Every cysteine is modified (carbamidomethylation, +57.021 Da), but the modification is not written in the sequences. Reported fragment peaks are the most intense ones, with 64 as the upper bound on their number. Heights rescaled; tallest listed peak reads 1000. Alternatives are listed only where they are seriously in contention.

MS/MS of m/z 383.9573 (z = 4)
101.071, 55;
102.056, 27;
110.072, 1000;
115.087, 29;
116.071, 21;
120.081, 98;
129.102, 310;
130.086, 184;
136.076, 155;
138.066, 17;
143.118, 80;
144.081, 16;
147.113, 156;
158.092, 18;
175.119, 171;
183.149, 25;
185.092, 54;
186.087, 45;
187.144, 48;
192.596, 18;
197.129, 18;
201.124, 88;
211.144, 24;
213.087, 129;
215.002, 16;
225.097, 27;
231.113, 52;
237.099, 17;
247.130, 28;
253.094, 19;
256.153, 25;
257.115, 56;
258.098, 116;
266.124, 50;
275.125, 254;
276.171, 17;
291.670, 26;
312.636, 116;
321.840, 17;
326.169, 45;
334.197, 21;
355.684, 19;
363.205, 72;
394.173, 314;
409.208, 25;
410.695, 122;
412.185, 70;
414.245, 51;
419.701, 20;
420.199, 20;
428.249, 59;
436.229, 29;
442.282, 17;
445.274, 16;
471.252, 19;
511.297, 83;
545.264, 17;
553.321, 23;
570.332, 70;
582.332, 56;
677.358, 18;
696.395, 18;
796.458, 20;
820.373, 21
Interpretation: HHHPDITLHQGIK (prob. 99%)
Theoretical neutral mass: 1531.8008 Da
Mass error: -0.5 ppm
Explained intensity: 68%
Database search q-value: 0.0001
Order not shown by the fragments: P4-D5, Q10-I12
Interpreted peaks: 101.071 [Q immonium], 110.072 [H immonium], 129.102 [y1-H2O+], 130.086 [y1-NH3+], 138.066 [b2++], 147.113 [y1+], 158.092 [int. QG-CO], 185.092 [int. PD-CO], 186.087 [int. QG], 213.087 [int. PD], 247.130 [a2+], 257.115 [b2-H2O+], 266.124 [int. HQ], 275.125 [b2+], 291.670 [y5++], 312.636 [b5++], 326.169 [int. PDI], 394.173 [b3-H2O+], 410.695 [b7-H2O++], 412.185 [b3+], 419.701 [b7++], 420.199 [b7++ isotope], 428.249 [y4-NH3+], 436.229 [int. LHQG], 445.274 [y4+], 582.332 [y5+], 677.358 [int. PDITLH], 796.458 [y7+], 820.373 [b7-H2O+]

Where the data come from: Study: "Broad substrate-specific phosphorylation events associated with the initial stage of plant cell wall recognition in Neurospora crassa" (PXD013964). Sample species: Neurospora crassa. Experimental condition: strain: FGSC 2489; genotype: wild type; medium: Vogel's salts, pre-grown on 2% sucrose; treatment: glucomannodextrins; dose: 2 mM; time: 2 minute. Protease for the digest: trypsin. MS used: Q Exactive.